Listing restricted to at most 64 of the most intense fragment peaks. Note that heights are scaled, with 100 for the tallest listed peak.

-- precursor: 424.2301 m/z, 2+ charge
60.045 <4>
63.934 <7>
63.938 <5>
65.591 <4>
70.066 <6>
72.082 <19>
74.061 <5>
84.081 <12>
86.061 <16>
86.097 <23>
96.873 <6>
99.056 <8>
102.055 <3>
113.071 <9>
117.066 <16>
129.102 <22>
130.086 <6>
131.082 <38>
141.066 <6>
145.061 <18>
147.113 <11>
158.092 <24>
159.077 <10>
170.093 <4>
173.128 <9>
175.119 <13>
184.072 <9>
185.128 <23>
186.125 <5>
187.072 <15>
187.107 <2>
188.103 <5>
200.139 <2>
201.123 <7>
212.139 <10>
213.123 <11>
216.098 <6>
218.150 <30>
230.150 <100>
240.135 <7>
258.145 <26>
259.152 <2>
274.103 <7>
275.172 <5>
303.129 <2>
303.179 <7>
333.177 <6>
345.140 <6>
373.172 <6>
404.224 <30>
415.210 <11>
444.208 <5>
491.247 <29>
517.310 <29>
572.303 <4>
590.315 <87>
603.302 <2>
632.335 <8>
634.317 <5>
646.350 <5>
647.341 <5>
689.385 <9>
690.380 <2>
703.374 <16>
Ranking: {"[+57.0215]-TVVSADAK": 0.80}
Observed mass: 846.446 Da
Marked peaks: y1 = 147.113 | y2 = 218.150 | y3 = 333.177 | y5 = 491.247 | y6 = 590.315 | y7 = 689.385 | b1 = 159.077 | b2 = 258.145 | y1-18 = 129.102 | y1-17 = 130.086 | y2-18 = 200.139 | y2-17 = 201.123 | y6-18 = 572.303 | b2-18 = 240.135 | a1 = 131.082 | a2 = 230.150 | internal-AD = 187.072 | internal-VS = 187.107 | internal-SAD = 274.103 | internal-SADA = 345.140 | internal-VSAD = 373.172 | immonium S = 60.045 | immonium V = 72.082 | immonium T = 74.061 | immonium K-17 = 84.081

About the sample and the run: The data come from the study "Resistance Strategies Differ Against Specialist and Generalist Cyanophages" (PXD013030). Conditions of this sample: organism: Synechococcus; treatment: cyanophage infection. The proteins had been digested by trypsin. Which instrument and fragmentation? Q Exactive and HCD.